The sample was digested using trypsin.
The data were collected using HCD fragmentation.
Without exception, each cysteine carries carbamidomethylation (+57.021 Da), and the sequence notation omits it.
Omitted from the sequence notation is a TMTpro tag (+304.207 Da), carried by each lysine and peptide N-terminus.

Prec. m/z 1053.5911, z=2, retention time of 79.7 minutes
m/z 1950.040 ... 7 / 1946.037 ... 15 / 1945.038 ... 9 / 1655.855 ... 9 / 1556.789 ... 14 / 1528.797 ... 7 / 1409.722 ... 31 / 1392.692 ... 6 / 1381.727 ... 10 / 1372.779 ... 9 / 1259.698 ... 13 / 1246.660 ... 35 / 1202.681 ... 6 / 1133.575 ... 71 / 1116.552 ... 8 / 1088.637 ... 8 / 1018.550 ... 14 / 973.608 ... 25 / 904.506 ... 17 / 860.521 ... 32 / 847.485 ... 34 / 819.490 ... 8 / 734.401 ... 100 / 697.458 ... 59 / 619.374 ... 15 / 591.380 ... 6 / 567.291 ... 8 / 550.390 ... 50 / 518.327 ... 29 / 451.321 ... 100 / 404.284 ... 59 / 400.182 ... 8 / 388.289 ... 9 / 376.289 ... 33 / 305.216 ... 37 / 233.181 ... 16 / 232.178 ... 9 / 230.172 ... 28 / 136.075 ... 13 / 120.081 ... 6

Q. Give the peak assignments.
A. 120.081 immonium F, 136.075 immonium Y, 305.216 cleaved tag, 376.289 a(1), 400.182 int(DLGN), 404.284 b(1), 451.321 y(1), 518.327 b(2), 550.390 y(2), 591.380 a(3), 619.374 b(3), 697.458 y(3), 734.401 b(4), 819.490 a(5), 847.485 b(5), 860.521 y(4), 904.506 b(6), 973.608 y(5), 1018.550 b(7), 1088.637 y(6), 1116.552 b(8)-NH3, 1133.575 b(8), 1202.681 y(7), 1246.660 b(9), 1259.698 y(8), 1372.779 y(9), 1381.727 a(10), 1392.692 b(10)-NH3, 1409.722 b(10), 1528.797 a(11), 1556.789 b(11), 1655.855 b(12)

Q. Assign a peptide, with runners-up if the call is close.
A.
  VNTDLGNDLYFVK [confident, 99%]

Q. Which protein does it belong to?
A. RNA polymerase-associated protein LEO1 (LEO1, Q8WVC0), residues 365 to 377.

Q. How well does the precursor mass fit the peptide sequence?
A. Theoretical m/z 1053.5900; mass error +1.1 ppm.